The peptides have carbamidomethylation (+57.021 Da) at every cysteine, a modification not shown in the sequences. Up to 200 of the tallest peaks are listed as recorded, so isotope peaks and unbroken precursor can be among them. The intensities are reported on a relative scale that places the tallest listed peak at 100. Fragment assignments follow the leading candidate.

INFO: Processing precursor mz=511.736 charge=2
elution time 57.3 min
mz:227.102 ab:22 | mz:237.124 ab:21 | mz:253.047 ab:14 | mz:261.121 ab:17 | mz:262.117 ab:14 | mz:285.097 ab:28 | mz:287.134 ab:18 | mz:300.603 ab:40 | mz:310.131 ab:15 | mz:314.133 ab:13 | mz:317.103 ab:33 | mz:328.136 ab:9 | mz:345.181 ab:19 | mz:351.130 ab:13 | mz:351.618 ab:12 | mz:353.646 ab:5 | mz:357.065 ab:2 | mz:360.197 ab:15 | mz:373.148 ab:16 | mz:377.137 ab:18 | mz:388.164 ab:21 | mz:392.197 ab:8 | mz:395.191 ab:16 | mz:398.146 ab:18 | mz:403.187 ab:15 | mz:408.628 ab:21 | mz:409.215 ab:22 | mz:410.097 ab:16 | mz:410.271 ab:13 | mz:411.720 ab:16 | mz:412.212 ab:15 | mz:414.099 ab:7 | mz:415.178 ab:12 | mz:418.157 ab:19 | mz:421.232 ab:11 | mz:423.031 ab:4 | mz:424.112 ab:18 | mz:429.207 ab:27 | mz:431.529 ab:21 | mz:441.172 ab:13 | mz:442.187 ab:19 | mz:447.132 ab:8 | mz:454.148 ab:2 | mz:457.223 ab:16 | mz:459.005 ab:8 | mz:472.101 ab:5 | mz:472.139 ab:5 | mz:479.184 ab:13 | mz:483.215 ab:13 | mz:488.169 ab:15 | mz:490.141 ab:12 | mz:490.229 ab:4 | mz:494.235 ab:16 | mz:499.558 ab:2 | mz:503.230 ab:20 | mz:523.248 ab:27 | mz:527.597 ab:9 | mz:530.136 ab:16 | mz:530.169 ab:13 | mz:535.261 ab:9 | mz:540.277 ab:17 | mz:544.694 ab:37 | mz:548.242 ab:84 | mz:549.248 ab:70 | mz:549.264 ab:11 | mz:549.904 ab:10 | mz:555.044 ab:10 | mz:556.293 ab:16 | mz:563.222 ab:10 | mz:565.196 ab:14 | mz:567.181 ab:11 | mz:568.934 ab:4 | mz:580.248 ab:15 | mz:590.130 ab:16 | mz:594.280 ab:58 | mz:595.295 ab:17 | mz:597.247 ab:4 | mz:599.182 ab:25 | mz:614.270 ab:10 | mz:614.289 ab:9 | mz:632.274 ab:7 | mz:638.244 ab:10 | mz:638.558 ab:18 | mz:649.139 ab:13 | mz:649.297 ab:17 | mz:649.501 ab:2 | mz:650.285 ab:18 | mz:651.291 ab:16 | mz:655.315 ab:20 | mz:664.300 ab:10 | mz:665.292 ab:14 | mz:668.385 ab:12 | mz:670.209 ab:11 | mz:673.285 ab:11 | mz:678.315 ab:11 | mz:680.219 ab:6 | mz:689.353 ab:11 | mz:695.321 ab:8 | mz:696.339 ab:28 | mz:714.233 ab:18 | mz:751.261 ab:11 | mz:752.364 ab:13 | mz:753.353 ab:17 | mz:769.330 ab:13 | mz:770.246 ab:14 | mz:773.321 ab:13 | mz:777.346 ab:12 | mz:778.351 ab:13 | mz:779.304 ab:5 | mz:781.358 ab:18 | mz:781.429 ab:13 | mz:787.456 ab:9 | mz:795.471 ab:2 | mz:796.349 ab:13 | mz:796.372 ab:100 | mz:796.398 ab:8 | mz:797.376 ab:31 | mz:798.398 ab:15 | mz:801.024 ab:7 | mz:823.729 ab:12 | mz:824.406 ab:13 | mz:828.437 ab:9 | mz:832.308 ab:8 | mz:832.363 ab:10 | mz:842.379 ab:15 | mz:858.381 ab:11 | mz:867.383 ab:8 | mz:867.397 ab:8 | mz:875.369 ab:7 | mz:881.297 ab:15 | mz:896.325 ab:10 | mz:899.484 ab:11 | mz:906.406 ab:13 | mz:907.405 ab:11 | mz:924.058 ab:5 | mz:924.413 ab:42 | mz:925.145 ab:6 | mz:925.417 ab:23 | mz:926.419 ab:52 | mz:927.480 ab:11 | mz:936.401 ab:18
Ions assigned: 227.102 is b2 | 310.131 is b3-H2O | 409.215 is y3 | 503.230 is prec-NH3²⁺ | 523.248 is y4 | 594.280 is y5 | 597.247 is b6-NH3 | 614.270 is b6 | 678.315 is y6-NH3 | 695.321 is y6 | 778.351 is y7-H2O | 796.372 is y7 | 797.376 is y7+i
Ranking:
  PETTANFDK (0.25)

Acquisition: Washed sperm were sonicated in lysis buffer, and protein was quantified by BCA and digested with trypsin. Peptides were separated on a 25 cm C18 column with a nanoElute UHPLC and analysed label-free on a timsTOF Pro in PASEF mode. For digestion, trypsin was used. Instrument | timsTOF Pro.